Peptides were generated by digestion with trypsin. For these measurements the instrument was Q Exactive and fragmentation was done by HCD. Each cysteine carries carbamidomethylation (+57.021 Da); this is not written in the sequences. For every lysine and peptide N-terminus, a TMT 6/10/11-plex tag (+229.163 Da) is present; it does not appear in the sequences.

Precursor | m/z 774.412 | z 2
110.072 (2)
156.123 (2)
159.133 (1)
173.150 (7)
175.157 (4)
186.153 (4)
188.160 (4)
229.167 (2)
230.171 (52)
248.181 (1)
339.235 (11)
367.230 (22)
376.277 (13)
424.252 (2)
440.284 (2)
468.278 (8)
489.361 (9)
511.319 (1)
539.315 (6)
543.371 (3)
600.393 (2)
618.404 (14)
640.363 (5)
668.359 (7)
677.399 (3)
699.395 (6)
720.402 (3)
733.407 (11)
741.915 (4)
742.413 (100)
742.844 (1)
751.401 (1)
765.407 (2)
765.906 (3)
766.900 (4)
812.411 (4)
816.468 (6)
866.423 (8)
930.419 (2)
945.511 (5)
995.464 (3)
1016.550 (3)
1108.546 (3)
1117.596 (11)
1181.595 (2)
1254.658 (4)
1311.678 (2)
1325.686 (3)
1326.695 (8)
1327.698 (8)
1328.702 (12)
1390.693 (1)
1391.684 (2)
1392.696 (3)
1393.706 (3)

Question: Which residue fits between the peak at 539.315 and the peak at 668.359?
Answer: The distance between the peaks is 129.044, which fits the residue mass of glutamate (E), 129.043.

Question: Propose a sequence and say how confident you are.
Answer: HTAEM(ox)DELK
Certainty: 99%
Could also be: none

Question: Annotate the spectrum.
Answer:
742.413  precursor-CH4SO^2
230.171  whole tag
367.230  b1
618.404  y3
376.277  y1
1117.596  y8-CH4SO
339.235  a1
489.361  y2
468.278  b2
866.423  b6-CH4SO
668.359  b4
816.468  y5-CH4SO
539.315  b3
640.363  a4
945.511  y6-CH4SO
995.464  b7-CH4SO
765.906  precursor-NH3^2
1016.550  y7-CH4SO
1108.546  b8-CH4SO
440.284  a2
930.419  b6
765.407  precursor-H2O^2
110.072  imm H
600.393  y3-H2O
1181.595  y8
751.401  b5-CH4SO
511.319  a3

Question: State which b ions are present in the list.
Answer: b1, b2, b3, b4 and b6.

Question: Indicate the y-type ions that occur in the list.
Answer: y1, y2, y3 and y8.

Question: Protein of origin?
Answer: Apolipoprotein A-Ib (LOC100708634, I3KIR4), residues 150 to 158 (shared; other genes: 1).